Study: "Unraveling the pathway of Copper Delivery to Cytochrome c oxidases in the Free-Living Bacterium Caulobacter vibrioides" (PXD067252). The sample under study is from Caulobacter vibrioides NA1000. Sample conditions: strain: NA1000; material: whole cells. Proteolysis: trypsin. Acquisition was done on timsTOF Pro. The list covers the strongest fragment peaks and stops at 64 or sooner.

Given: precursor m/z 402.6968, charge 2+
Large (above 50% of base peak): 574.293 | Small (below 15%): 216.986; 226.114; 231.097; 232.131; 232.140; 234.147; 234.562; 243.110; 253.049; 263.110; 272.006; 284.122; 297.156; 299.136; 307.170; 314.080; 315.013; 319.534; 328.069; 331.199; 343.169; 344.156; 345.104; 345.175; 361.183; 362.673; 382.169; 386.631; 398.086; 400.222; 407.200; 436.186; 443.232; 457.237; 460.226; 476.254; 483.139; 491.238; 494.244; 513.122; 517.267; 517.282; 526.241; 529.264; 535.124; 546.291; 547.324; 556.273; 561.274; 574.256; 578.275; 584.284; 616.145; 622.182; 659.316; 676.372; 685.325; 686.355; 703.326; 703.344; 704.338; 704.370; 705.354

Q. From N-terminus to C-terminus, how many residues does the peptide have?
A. It has 8 residues.

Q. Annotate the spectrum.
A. 232.140 is y2 +GR, 361.183 is y3 +E, 517.267 is y5 +GV, 574.293 is y6 +G, 703.344 is y7 +E, 231.097 is b2 +TE, 343.169 is y3-H2O, 344.156 is y3-NH3, 685.325 is y7-H2O

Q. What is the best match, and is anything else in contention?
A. TEGGVEGR (99%)

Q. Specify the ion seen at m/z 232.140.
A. Identity of m/z 232.140: y2 - the last 2 residues (GR), charge 1+.

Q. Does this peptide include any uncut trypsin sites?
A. Zero.